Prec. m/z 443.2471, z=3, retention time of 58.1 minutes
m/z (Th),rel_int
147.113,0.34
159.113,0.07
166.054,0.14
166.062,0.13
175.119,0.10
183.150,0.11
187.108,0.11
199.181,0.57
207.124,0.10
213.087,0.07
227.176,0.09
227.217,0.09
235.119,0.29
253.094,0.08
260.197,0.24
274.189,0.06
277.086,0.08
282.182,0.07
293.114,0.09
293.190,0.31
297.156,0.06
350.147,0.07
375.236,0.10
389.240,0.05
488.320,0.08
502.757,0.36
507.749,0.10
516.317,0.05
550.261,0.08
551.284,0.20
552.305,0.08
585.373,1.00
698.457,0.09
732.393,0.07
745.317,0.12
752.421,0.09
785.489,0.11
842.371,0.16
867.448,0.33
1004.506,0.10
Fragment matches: 199.181 is a2 | 502.757 is y8 2+ | 147.113 is y1 | 867.448 is y7 | 260.197 is y2 | 551.284 is y9 2+ | 1004.506 is y8 | 227.176 is b2 | 752.421 is y6 | 552.305 is y4 | 550.261 is internal PHDSL | 350.147 is internal PHD | 389.240 is y3
ID: LLPHDSLYEIK
P(correct): 0.99
Alternative assignments: nothing close
Modified residues: none | Calculated mass: 1326.7184 Da | Precursor error: +0.8 ppm | Matched intensity: 40% | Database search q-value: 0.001 | Taxon: Danio rerio | Neutral mass: 1326.719 Da
Further peaks fit a co-eluting peptide: VSIPITVR/2 at m/z 442.78, with 175.119 is y1 | 187.108 is b2 | 274.189 is y2 | 375.236 is y3 | 488.320 is y4 | 585.373 is y5 | 698.457 is y6 | 785.489 is y7

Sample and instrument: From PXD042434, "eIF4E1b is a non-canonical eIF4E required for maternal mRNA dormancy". The sample material stems from Danio rerio. Digestion: trypsin. The fragmentation method was HCD.